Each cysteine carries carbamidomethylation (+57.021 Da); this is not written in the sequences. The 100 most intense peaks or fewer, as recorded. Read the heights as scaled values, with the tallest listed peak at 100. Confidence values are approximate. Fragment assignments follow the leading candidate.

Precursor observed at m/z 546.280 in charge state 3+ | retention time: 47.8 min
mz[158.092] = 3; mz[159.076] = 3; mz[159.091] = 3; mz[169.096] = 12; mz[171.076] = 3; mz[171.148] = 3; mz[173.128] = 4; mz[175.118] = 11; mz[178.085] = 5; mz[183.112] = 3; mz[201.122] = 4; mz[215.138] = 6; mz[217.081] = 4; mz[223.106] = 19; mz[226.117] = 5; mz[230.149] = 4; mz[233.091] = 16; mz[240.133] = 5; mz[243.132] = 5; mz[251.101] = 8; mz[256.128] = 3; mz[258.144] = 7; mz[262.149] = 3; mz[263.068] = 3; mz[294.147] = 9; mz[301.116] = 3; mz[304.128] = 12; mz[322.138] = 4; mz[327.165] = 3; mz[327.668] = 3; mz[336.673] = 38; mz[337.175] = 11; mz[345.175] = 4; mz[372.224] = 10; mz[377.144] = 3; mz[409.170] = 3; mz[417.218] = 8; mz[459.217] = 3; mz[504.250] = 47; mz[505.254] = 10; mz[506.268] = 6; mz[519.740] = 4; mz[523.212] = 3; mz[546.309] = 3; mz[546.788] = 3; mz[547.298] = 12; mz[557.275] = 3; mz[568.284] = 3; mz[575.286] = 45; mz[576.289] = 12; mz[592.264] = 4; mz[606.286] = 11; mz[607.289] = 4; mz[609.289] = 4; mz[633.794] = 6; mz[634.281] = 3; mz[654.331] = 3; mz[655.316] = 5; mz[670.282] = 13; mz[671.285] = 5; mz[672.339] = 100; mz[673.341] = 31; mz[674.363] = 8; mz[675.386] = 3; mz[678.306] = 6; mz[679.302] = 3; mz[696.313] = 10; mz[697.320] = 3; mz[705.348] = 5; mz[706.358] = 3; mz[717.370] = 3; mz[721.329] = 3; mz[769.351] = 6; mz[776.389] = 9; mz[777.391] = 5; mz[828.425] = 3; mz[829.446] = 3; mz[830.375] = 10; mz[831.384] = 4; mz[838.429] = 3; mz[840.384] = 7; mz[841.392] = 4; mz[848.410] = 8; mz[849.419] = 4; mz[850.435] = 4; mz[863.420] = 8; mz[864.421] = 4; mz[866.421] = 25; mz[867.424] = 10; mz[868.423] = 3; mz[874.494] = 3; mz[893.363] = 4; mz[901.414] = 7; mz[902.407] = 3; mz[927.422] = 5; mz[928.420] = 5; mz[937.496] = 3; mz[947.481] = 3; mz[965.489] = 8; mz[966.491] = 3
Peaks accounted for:
y1-17: 158.092
int(AS): 159.076
int(PA): 169.096
int(SL-28): 173.128
y1: 175.118
int(SL-18): 183.112
int(SL): 201.122
int(YS-28): 223.106
a2: 230.149
int(YS-18): 233.091
b2-18: 240.133
int(YS): 251.101
int(PAS): 256.128
b2: 258.144
y7^2: 336.673
y7^2 iso1: 337.175
int(SSLG): 345.175
y4: 417.218
y5: 504.250
y5 iso1: 505.254
y6-18: 557.275
y6: 575.286
y6 iso1: 576.289
b5-17: 592.264
b5: 609.289
y7-18: 654.331
y7-17: 655.316
y7: 672.339
y7 iso1: 673.341
b6-18: 678.306
b6: 696.313
b6 iso1: 697.320
y9: 828.425
a8: 838.429
b8-18: 848.410
b8-18 iso1: 849.419
b8: 866.421
b8 iso1: 867.424
b8 iso2: 868.423
a9: 937.496
b9-18: 947.481
b9: 965.489
b9 iso1: 966.491
Best match: KETYSSLGVPASGNAR
Confidence in the match: high
PTMs: none; Chemical formula: C69H113N21O25; Matched intensity: 64%; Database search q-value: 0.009; Neutral mass: 1635.818 Da; Residues whose order the peaks leave open: K1-E2, T3-S5, G13-A15

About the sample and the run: The protein sample was treated with trypsin for digestion. Instrument | Q Exactive.